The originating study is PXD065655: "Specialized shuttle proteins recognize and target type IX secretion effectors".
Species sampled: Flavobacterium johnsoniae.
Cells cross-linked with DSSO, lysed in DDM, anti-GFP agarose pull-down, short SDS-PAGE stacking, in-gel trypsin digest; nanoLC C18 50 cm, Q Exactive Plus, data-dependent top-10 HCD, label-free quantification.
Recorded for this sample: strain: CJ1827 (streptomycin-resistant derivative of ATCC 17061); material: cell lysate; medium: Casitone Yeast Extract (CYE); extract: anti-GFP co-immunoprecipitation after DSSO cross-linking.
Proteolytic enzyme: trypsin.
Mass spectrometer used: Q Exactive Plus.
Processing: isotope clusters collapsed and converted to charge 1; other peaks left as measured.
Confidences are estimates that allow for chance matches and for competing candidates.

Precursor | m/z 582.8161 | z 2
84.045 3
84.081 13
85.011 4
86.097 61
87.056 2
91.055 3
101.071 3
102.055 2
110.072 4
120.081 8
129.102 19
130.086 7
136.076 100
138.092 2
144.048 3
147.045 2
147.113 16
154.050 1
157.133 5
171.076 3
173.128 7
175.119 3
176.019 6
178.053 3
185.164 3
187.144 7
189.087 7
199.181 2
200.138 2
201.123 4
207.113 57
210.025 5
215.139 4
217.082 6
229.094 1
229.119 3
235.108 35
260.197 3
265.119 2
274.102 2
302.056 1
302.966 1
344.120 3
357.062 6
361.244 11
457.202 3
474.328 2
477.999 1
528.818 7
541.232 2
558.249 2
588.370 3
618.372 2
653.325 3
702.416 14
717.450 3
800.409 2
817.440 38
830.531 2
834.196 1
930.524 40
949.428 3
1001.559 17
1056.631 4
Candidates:
#1 YALDNNITIK | 99%
Modifications: none
Molecular formula: C52H85N13O17
Theoretical neutral mass: 1163.6186 Da
Precursor error: -0.9 ppm
Explained intensity: 78%
Bonds covered: 9 of 9
Observed mass: 1163.618 Da
Order taken from the database: none
Peaks accounted for: {"84.081": "imm(K-NH3)", "86.097": "imm(L/I)", "87.056": "imm(N)", "129.102": "y1-H2O", "130.086": "y1-NH3", "136.076": "imm(Y)", "147.113": "y1", "187.144": "internal IT-CO", "201.123": "internal LD-CO", "207.113": "a2", "215.139": "internal IT", "229.094": "internal NN", "229.119": "internal LD", "235.108": "b2", "260.197": "y2", "344.120": "internal DNN", "361.244": "y3", "457.202": "internal LDNN", "474.328": "y4", "588.370": "y5", "702.416": "y6", "800.409": "y7-NH3", "817.440": "y7", "930.524": "y8", "1001.559": "y9"}